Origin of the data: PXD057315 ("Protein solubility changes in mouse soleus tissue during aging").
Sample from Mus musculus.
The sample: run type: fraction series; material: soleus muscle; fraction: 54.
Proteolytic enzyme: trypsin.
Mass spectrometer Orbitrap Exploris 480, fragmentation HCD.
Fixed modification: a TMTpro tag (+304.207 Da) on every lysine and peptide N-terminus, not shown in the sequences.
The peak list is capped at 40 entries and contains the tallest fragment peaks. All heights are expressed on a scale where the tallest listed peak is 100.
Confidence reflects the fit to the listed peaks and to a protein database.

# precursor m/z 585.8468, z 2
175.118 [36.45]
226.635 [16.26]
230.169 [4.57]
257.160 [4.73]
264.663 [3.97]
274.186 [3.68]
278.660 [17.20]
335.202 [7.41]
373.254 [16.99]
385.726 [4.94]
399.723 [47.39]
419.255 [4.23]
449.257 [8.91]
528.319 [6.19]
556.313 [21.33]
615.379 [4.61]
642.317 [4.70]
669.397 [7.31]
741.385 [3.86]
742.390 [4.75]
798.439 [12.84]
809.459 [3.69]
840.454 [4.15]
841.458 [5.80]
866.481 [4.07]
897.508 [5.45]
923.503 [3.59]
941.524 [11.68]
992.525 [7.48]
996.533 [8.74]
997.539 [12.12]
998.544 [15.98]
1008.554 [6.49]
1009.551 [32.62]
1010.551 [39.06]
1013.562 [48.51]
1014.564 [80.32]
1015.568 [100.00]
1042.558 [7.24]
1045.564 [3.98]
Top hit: GGHLEVVR (near certain)
PTMs: only the fixed ones
Chemical formula: C45[13C]7H88N14[15N]2O14
Theoretical neutral mass: 1169.6841 Da
Mass error: -4.4 ppm
Share of listed intensity explained: 30%
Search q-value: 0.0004
Source protein: Ankyrin repeat domain-containing protein 2 (Ankrd2, Q9WV06)
Residues: 193-200
Measured neutral mass: 1169.679 Da
Order not shown by the fragments: none
Peak assignments:
y(1)	175.118
y(2)-NH3	257.160
y(2)	274.186
b(4)²⁺	335.202
y(3)	373.254
b(5)²⁺	399.723
b(2)	419.255
b(6)²⁺	449.257
a(3)	528.319
b(3)	556.313
y(5)	615.379
b(4)	669.397
b(5)	798.439
y(7)	809.459
b(6)	897.508